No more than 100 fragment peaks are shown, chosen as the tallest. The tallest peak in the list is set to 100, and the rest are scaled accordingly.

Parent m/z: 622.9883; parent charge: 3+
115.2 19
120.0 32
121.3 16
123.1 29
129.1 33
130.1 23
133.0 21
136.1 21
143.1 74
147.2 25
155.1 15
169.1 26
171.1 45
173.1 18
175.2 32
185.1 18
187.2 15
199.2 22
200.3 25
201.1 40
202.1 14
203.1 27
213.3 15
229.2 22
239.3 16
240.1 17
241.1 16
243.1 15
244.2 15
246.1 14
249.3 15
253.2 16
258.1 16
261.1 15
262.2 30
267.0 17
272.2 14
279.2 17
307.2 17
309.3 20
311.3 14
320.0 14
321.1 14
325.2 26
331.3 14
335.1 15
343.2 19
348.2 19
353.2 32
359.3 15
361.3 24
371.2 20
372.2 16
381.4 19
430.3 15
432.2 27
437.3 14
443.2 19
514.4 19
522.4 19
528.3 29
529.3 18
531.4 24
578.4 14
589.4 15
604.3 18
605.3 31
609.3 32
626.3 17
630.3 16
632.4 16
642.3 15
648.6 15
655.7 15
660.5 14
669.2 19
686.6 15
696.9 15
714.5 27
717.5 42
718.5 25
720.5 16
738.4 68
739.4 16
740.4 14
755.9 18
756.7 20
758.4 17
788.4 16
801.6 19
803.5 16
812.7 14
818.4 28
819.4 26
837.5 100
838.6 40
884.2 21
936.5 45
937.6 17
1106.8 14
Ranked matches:
1. AVTTGMAEGIVVESFLDK: firm
Modified residues: none; Theoretical neutral mass: 1865.9445 Da; Matched intensity: 30%; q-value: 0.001; Protein match: Translation initiation factor IF-2 (infB, P57458); Position in protein: 534-551; Measured neutral mass: 1865.943 Da; Order not fixed by the main ion series: A1-V2, T4-G5, M6-A7, E8-G9, F15-L16
Explained peaks: imm(F) (120.0) | y1-H2O (129.1) | a2 (143.1) | y1 (147.2) | b2 (171.1) | y2 (262.2) | b3 (272.2) | b5 (430.3) | y4 (522.4) | y5 (609.3) | b7 (632.4) | y6 (738.4) | y6 isotope (739.4) | b16²⁺ (803.5) | b9 (818.4) | y7 (837.5) | y7 isotope (838.6) | y8 (936.5) | y8 isotope (937.6)

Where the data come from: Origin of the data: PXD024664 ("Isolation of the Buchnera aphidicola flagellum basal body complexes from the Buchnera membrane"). Organism of origin: Buchnera aphidicola str. APS (Acyrthosiphon pisum). Tests a procedure to isolate flagellum basal body complexes from the membrane of the aphid endosymbiont Buchnera aphidicola. Samples were taken at five successive purification steps (lysate, pH 10, first spin, third spin, final pellet) and analysed by proteomics to follow the enrichment of flagellum-related proteins. Sample conditions: strain: APS (symbiont of Acyrthosiphon pisum); material: Buchnera cells isolated from pea aphids; host: Acyrthosiphon pisum line LSR1, 4th instar. Proteins were cut into peptides with trypsin. Instrument | Orbitrap Fusion. The fragment scans are low resolution (about ±0.5 m/z).